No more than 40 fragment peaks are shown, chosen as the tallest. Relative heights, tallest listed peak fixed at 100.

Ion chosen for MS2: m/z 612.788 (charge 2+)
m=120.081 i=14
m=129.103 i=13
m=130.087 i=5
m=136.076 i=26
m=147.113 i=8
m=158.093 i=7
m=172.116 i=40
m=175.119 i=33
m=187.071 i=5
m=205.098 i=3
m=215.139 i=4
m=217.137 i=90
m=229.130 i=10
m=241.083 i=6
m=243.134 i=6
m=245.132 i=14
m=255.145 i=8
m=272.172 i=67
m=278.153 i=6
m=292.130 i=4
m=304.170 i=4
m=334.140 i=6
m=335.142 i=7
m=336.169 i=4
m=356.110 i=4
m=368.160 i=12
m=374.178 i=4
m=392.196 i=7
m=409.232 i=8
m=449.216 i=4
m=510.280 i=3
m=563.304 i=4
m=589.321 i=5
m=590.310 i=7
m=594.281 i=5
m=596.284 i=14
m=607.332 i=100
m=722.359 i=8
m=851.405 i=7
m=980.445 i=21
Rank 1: MIEEDPTHPR, 0.99
Modifications: none | Molecular formula: C51H81N15O18S | Theoretical neutral mass: 1223.5605 Da | Intensity explained: 66% | Bonds covered: 8 of 9 | Source protein: DNA-binding dual transcriptional regulator OmpR (ompR, B4EZJ3) | Neutral mass: 1223.561 Da | Residues whose order the peaks leave open: M1-I2
Explained peaks:
175.119,y1
272.172,y2
409.232,y3
510.280,y4
607.332,y5
304.170,y5²⁺
722.359,y6
851.405,y7
980.445,y8
245.132,b2
374.178,b3
158.093,y1-NH3
255.145,y2-NH3
589.321,y5-H2O
590.310,y5-NH3
217.137,a2
215.139,internal-IE-CO
243.134,internal-IE
336.169,internal-PTH

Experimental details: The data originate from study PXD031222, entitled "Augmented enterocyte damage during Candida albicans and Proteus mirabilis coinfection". Species listed for the study: Candida albicans and Proteus mirabilis HI4320. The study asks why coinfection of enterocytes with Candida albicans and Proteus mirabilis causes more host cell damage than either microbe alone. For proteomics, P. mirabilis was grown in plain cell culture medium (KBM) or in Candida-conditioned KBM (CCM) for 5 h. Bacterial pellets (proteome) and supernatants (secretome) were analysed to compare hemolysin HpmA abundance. Sample details: strain: HI4320; medium: KBM cell culture medium; treatment: none (unconditioned medium); time: 5 h. Proteins were digested with trypsin. Tandem mass spectra were obtained on Q Exactive HF.